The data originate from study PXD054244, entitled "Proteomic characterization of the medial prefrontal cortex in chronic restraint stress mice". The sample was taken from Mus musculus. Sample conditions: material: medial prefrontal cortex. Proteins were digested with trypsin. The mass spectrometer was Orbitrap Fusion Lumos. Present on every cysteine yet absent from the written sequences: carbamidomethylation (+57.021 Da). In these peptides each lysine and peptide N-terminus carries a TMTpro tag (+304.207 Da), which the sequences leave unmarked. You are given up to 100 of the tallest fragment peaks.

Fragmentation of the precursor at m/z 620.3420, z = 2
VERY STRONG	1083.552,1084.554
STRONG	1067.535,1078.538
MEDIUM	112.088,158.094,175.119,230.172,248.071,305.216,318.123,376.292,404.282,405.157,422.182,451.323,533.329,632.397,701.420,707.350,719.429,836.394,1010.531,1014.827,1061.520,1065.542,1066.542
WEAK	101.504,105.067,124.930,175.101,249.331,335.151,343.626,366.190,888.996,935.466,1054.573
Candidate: VEVSVSCR, 0.99
Formula: C45[13C]7H91N13[15N]2O17S
Monoisotopic mass: 1238.6614 Da
Bonds covered: 7 of 7
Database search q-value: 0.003
Taxon: Mus musculus
Neutral mass: 1238.669 Da
What each peak is:
175.119	y1
335.151	y2
422.182	y3
707.350	y6
836.394	y7
404.282	b1
533.329	b2
632.397	b3
719.429	b4
1065.542	b7
158.094	y1-NH3
318.123	y2-NH3
405.157	y3-NH3
701.420	b4-H2O
376.292	a1
112.088	imm(R-NH3)
305.216	whole tag